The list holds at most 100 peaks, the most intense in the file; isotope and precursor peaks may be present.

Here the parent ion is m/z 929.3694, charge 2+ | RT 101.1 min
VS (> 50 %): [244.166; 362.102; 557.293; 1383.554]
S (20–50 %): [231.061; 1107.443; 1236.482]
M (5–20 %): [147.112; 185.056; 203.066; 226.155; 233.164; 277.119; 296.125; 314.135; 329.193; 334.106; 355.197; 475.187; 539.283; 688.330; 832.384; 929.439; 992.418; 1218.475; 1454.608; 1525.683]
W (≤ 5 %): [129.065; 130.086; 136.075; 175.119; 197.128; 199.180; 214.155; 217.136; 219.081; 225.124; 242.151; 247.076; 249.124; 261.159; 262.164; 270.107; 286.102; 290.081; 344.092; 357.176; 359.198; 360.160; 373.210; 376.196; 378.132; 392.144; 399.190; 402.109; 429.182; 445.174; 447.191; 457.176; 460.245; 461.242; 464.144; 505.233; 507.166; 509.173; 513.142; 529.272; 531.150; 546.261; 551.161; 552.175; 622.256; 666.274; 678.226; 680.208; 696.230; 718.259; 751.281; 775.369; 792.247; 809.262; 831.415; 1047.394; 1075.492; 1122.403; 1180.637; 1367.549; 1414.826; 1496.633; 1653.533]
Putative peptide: DDMIFEDC[Carbamidomethyl]GSMPSEPK
Reliability: very high, 99%
Mass error: -1.3 ppm
Explained intensity: 80%
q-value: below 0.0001
From protein: Sodium/potassium-transporting ATPase subunit beta-1 (Atp1b1, P07340)
Residues: 119-134
Order taken from the database: none
Fragment ions: y1-NH3 (130.086), y1 (147.112), a2 (203.066), internal-SM (219.081), y2-H2O (226.155), b2 (231.061), internal-IF-CO (233.164), y2 (244.166), internal-DM (247.076), internal-FE-CO (249.124), internal-IF (261.159), internal-FE (277.119), internal-PSE-H2O (296.125), internal-PSE (314.135), a3 (334.106), b3-H2O (344.092), y3-H2O (355.197), internal-DMI (360.160), b3 (362.102), y3 (373.210), internal-FED (392.144), internal-MPSE (445.174), a4 (447.191), b4-H2O (457.176), y4 (460.245), b4 (475.187), internal-IFED (505.233), y5-H2O (539.283), internal-FEDC[Carbamidomethyl] (552.175), y5 (557.293), b5 (622.256), y6 (688.330), y7 (775.369), y8 (832.384), y9 (992.418), y10 (1107.443), y11-H2O (1218.475), y11 (1236.482), y12 (1383.554), y13 (1496.633)

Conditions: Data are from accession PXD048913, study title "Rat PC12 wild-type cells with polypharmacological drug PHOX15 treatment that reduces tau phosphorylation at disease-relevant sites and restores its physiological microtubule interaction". Species of origin: Rattus norvegicus. The protease here was trypsin. Measurements were performed with Q Exactive as the instrument.